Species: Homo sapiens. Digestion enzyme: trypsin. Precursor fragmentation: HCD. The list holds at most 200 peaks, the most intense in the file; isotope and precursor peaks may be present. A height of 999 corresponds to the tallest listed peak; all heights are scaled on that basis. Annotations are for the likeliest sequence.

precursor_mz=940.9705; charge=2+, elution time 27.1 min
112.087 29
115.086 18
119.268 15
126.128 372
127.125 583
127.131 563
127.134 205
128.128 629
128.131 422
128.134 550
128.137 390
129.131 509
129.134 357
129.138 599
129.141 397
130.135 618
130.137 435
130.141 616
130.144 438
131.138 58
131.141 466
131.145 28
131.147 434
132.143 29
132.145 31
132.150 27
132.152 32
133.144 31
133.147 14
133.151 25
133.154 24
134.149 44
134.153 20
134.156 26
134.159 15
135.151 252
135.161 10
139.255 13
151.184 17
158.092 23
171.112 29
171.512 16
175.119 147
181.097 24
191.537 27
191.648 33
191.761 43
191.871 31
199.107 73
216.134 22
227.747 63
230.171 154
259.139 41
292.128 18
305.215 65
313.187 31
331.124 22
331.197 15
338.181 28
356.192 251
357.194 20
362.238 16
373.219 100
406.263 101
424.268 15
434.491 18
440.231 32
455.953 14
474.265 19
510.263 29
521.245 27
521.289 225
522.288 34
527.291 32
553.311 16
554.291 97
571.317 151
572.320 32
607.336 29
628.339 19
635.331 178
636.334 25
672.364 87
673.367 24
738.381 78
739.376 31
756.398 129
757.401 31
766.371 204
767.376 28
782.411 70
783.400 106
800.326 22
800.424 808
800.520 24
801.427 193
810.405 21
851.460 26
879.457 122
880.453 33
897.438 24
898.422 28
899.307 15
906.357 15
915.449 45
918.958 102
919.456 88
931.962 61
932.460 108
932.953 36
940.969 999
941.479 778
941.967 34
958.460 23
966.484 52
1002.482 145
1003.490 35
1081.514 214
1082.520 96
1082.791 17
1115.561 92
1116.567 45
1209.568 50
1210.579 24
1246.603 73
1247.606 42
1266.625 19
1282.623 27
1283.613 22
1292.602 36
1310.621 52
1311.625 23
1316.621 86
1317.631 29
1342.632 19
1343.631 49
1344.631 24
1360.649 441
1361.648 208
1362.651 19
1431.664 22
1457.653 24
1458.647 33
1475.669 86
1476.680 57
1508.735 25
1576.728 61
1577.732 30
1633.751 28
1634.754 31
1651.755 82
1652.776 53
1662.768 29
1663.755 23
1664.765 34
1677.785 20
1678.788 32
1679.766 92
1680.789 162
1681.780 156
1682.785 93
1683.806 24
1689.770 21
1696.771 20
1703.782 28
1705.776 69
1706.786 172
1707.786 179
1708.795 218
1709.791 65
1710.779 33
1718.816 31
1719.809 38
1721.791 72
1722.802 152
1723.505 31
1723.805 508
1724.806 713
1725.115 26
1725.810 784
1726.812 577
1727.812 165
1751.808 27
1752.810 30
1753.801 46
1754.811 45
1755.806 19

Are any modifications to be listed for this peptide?
Yes, the following: a TMTpro tag on the N-terminus.

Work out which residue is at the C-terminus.
Arginine, i.e. R.

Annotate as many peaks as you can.
112.087 imm. R-NH3 | 126.128 reporter | 127.125 reporter | 127.131 reporter | 127.134 reporter | 128.128 reporter | 128.131 reporter | 128.134 reporter | 128.137 reporter | 129.131 reporter | 129.134 reporter | 129.138 reporter | 129.141 reporter | 130.135 reporter | 130.137 reporter | 130.141 reporter | 130.144 reporter | 131.138 reporter | 131.141 reporter | 131.145 reporter | 131.147 reporter | 132.143 reporter | 132.145 reporter | 132.150 reporter | 132.152 reporter | 133.144 reporter | 133.147 reporter | 133.151 reporter | 133.154 reporter | 134.149 reporter | 134.153 reporter | 134.156 reporter | 134.159 reporter | 135.151 reporter | 135.161 reporter | 158.092 y1-NH3 | 171.112 internal TP-CO | 175.119 y1 | 181.097 internal TP-H2O | 199.107 internal TP | 259.139 y2-NH3 | 305.215 intact tag | 331.124 internal SDQ | 356.192 y3-NH3 | 357.194 y3-NH3 iso1 | 373.219 y3 | 406.263 b1 | 474.265 y4 | 521.289 b2 | 522.288 b2 iso1 | 553.311 y5-H2O | 554.291 y5-NH3 | 571.317 y5 | 572.320 y5 iso1 | 607.336 a3 | 635.331 b3 | 636.334 b3 iso1 | 672.364 y6 | 673.367 y6 iso1 | 738.381 a4 | 766.371 b4 | 767.376 b4 iso1 | 782.411 y7-H2O | 783.400 y7-NH3 | 800.424 y7 | 801.427 y7 iso1 | 851.460 a5 | 879.457 b5 | 880.453 b5 iso1 | 897.438 y8-H2O | 898.422 y8-NH3 | 915.449 y8 | 931.962 precursor-H2O++ | 932.460 precursor-NH3++ | 940.969 precursor++ | 966.484 b6 | 1002.482 y9 | 1003.490 y9 iso1 | 1081.514 b7 | 1082.520 b7 iso1 | 1115.561 y10 | 1116.567 y10 iso1 | 1209.568 b8 | 1210.579 b8 iso1 | 1246.603 y11 | 1247.606 y11 iso1 | 1282.623 a9 | 1292.602 b9-H2O | 1310.621 b9 | 1311.625 b9 iso1 | 1342.632 y12-H2O | 1343.631 y12-NH3 | 1344.631 y12-NH3 iso1 | 1360.649 y12 | 1361.648 y12 iso1 | 1362.651 y12 iso2 | 1457.653 y13-H2O | 1458.647 y13-NH3 | 1475.669 y13 | 1476.680 y13 iso1 | 1508.735 b11

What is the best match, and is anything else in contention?
(tmtpro)-TDNMLSDQTPTPTR
Conf.: 0.99